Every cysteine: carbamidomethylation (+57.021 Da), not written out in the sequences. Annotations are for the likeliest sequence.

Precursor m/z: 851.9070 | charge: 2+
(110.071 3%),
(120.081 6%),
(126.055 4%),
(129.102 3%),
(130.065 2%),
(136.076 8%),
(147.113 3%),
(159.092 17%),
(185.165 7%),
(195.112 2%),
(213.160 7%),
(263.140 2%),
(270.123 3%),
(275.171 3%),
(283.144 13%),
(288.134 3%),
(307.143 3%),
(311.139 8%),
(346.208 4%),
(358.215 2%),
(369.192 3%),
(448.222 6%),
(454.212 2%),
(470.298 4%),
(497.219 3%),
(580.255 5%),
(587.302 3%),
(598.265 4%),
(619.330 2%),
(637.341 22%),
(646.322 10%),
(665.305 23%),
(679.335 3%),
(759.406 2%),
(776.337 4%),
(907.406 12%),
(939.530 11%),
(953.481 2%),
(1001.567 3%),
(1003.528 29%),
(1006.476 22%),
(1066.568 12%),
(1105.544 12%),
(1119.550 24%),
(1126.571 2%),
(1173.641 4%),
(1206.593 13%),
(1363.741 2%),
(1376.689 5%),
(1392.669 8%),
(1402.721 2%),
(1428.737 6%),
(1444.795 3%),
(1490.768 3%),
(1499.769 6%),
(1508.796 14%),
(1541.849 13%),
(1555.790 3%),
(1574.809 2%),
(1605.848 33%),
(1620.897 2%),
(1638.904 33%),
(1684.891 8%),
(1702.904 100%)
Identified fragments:
120.08 immonium F
129.10 y1-H2O
136.08 immonium Y
147.11 y1
159.09 immonium W
283.14 a2
307.14 y2
311.14 b2
454.21 y3
497.22 b3
580.26 b4-H2O
598.27 b4
665.31 y5
776.34 y6-NH3
907.41 y7
1006.48 y8
1105.54 y9
1206.59 y10
1392.67 y11
Candidates:
#1 YFWTVVNQPNFCK, 0.99
PTMs: only the fixed ones
Chemical formula: C81H111N19O20S
Matched intensity: 29%
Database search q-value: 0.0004
Measured neutral mass: 1701.799 Da
Residues whose order the peaks leave open: Y1-F2, N7-Q8, P9-N10

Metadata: Material from Nicotiana benthamiana was analysed. Sample details: material: leaf nuclear fractions and isolated Cajal bodies; extract: fluorescence-activated sorted nuclei and particles, crosslink reversed; method: label-free, Orbitrap Exploris 480, top20 HCD; pooled peak list. For digestion, trypsin was used. The software merged each recognised isotope cluster into one peak at charge 1.